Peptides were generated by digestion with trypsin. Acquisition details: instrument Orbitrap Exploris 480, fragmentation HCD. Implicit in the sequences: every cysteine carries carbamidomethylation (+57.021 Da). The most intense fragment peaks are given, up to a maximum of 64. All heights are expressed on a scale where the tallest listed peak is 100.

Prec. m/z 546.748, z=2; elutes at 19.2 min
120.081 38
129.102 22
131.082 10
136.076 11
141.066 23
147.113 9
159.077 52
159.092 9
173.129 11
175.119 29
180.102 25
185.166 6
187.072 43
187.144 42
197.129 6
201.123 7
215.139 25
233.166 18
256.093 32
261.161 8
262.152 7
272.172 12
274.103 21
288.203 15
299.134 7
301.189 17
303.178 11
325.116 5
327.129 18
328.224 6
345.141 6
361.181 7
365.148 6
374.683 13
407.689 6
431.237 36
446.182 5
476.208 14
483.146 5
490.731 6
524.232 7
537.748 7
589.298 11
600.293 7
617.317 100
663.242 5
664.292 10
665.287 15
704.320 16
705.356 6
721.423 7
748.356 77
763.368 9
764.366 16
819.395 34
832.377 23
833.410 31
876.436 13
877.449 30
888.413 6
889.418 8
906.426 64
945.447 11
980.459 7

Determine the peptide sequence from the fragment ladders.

Neutral mass 1091.481 Da (precursor m/z 546.748, 2+).

Here is the y series, read from the C-terminus and starting from water plus a proton (19.018):
y1 175.119: +156.101 = R
y2 303.178: +128.059 = Q
y3 431.237: +128.059 = Q
y4 617.317: +186.080 = W
y5 748.356: +131.039 = M
y6 819.395: +71.039 = A
y7 906.426: +87.031 = S
MH+ - last y ion: 186.06 = maybe W, or A + D, or E + G; order not shown

With a proton (1.007) as the starting point, the b ladder from the N-terminus reads:
b(n) 187.072: +186.065 = maybe W, or A + D, or E + G; order not shown
b(n) 274.103: +87.031 = S
b(n) 345.141: +71.038 = A

Together the steps give [186.065 Da]SAMWQQR, with each open stretch written as its mass.

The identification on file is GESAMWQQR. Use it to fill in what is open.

186.065 Da is GE, whose residues add up to 186.064.
Calculated mass 1091.482 Da; observed 1091.481 Da.

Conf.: confident
Annotated peaks:
175.119 → y1 +R
303.178 → y2 +Q
431.237 → y3 +Q
617.317 → y4 +W
748.356 → y5 +M
374.683 → y5 2+
819.395 → y6 +A
906.426 → y7 +S
187.072 → b2 +GE
274.103 → b3 +S
345.141 → b4 +A
600.293 → y4-NH3
888.413 → y7-H2O
256.093 → b3-H2O
327.129 → b4-H2O
159.077 → a2
537.748 → parent-H2O 2+
159.092 → W immonium